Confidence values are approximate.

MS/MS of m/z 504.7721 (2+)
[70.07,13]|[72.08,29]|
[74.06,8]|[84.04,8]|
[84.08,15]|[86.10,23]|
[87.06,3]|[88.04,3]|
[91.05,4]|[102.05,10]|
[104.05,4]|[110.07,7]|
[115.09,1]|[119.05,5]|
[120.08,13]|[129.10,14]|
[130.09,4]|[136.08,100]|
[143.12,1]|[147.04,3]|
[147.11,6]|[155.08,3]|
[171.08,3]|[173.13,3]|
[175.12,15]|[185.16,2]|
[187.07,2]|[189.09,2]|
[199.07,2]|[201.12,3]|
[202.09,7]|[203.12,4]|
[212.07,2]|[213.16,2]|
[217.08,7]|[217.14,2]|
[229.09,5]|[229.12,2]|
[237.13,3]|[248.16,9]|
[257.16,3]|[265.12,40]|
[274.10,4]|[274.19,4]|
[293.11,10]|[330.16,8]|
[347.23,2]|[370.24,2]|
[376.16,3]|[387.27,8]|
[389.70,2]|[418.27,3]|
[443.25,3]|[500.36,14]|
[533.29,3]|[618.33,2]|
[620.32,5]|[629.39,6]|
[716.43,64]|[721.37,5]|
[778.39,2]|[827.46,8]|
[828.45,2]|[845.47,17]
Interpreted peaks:
72.08,V immonium
84.04,E-18 immonium
86.10,L/I immonium
102.05,E immonium
136.08,Y immonium
175.12,y1
185.16,int LV-28
189.09,int ES-28
199.07,int ES-18
213.16,int LV
217.08,int ES
257.16,y2-17
265.12,a2
274.19,y2
293.11,b2
330.16,int SEL
370.24,y3-17
387.27,y3
443.25,int SELL
500.36,y4
629.39,y5
716.43,y6
827.46,y7-18
828.45,y7-17
845.47,y7
ID: YESELLVR
ID confidence: very strong
Modified residues: none | Calculated mass: 1007.5288 Da | Mass error: +0.9 ppm | Residues the ladder does not order: none

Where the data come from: The specimen is from Mytilus edulis. Recorded for this sample: material: digestive gland mitochondria; extract: phosphoprotein enrichment; treatment: normoxic control. The digesting enzyme was trypsin. Instrument = Q Exactive.